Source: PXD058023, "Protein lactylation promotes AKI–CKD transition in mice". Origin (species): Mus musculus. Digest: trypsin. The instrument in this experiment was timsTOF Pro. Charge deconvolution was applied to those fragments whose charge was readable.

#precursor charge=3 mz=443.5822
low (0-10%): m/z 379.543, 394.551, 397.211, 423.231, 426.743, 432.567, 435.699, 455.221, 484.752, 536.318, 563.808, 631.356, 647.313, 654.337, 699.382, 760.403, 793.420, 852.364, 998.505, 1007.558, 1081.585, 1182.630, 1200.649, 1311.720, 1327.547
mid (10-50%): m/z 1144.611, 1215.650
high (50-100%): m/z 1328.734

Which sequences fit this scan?
LAHK(hib)YRPETK (90%)

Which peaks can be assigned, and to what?
397.21	y6²⁺
536.32	b4
563.81	y8-H2O²⁺
631.36	internal K(hib)YRP
699.38	b5
793.42	y6
1007.56	y7
1081.59	b8
1144.61	y8
1182.63	b9
1215.65	y9
1328.73	precursor

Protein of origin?
Large ribosomal subunit protein eL8 (Rpl7a, P12970), residues 98 to 107.